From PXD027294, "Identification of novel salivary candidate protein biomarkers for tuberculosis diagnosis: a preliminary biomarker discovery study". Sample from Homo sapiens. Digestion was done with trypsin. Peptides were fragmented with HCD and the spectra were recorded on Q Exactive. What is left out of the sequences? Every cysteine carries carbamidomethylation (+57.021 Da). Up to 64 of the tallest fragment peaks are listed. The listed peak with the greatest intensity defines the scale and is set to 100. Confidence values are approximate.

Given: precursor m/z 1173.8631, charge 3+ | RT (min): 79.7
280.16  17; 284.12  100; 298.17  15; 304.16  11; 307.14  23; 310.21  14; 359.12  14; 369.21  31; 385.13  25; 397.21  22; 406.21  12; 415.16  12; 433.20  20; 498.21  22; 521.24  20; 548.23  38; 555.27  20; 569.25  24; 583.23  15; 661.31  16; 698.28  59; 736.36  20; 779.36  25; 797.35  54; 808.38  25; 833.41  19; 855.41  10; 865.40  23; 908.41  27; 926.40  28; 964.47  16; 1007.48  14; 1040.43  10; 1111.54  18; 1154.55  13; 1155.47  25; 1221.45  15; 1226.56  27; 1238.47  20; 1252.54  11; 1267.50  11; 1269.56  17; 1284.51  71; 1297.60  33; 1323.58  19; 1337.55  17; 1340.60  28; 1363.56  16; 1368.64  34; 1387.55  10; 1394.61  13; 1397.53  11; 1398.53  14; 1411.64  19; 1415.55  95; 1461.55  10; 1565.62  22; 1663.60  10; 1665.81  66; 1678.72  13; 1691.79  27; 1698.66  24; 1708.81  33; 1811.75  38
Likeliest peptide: none found